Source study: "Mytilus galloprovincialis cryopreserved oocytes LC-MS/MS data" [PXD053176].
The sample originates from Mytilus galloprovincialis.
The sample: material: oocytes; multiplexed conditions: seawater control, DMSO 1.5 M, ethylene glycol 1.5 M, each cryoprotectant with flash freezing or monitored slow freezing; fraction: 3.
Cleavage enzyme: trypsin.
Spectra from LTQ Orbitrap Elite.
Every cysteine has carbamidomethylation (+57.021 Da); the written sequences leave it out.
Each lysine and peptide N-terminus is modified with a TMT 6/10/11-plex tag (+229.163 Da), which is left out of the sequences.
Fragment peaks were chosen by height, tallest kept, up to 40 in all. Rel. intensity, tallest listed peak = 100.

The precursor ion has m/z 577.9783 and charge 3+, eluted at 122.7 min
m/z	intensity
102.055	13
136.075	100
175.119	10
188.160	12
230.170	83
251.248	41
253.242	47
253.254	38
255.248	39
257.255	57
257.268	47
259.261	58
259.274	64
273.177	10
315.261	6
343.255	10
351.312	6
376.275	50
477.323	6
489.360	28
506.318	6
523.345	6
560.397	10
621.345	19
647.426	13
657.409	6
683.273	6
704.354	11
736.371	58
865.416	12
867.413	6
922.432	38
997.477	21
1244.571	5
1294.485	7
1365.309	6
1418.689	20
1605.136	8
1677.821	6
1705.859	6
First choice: LYDDEGYSALK
Posterior probability: 99%
Alternatives: none found
Modifications: only the fixed ones
Chemical formula: C73[13C]8H124N14[15N]2O25
Precursor mass error: -0.1 ppm
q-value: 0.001
Protein match: Translocon-associated protein subunit delta (MGAL_10B033427, A0A8B6GCA5)
Species: Mytilus galloprovincialis
Order not fixed by the main ion series: none
Peaks accounted for: {"376.275": "y1", "489.360": "y2", "560.397": "y3", "647.426": "y4", "343.255": "b1", "506.318": "b2", "621.345": "b3", "736.371": "b4", "865.416": "b5", "922.432": "b6", "315.261": "a1", "102.055": "E immonium", "136.075": "Y immonium", "230.170": "tag ion"}